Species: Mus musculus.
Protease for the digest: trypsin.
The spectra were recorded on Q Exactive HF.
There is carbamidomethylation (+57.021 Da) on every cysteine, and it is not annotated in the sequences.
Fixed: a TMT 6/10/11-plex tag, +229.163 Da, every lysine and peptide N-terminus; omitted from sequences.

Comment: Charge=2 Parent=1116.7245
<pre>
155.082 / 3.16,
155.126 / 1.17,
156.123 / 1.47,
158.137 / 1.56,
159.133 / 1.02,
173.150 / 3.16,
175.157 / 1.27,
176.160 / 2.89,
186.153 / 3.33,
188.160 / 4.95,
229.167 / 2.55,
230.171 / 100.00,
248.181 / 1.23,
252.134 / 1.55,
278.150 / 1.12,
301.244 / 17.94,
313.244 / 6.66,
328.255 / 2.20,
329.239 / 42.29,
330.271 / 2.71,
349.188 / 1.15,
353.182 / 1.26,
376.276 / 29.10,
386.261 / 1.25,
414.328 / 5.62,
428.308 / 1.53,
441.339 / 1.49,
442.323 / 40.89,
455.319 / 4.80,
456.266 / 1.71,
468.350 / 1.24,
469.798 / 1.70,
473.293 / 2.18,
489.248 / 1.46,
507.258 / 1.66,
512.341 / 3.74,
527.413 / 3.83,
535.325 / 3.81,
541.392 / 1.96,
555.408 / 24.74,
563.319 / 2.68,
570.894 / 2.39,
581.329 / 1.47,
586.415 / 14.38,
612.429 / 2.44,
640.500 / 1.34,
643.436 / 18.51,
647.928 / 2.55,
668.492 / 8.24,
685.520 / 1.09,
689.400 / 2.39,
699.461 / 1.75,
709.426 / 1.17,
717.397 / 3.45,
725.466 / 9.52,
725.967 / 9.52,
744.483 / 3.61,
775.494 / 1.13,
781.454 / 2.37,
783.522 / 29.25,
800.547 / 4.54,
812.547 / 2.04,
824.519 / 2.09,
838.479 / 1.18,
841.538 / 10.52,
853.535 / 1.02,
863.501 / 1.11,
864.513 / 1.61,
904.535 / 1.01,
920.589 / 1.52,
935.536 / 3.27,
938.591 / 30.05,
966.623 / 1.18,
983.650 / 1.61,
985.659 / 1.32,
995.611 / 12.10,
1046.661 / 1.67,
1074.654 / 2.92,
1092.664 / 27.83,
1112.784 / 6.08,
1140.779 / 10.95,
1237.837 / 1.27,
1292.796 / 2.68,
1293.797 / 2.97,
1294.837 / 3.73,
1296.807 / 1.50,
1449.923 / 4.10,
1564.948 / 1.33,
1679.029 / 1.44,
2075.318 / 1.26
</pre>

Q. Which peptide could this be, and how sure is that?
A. VIILDKPGPPTGPIK, probability 0.99

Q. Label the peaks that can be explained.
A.
155.082  int(PG)
230.171  whole tag
252.134  int(PGP)
301.244  a1+
329.239  b1+
349.188  int(PGPP)
353.182  int(GPPT)
376.276  y1+
414.328  a2+
442.323  b2+
455.319  int(KP)
469.798  y7++
473.293  int(DK)
507.258  int(PGPPTG)
512.341  int(KPG)
527.413  a3+
555.408  b3+
563.319  int(PPTGPI)
586.415  y3+
640.500  a4+
643.436  y4+
647.928  b8++
668.492  b4+
699.461  int(ILDK)
725.466  y10++
725.967  y10++ isotope
744.483  y5+
783.522  b5+
841.538  y6+
938.591  y7+
995.611  y8+
1074.654  y9-H2O+
1092.664  y9+
1112.784  a6+
1140.779  b6+
1237.837  b7+
1449.923  y10+
1564.948  y11+

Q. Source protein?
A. Titin (Ttn, A2ASS6), residues 31615 to 31629.

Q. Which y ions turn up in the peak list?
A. y1, y3, y4, y5, y6, y7, y8, y9, y10 and y11.

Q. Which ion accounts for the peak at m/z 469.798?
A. m/z 469.798: y7++, the last 7 residues (PPTGPIK), charge 2+.

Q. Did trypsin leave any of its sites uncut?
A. No.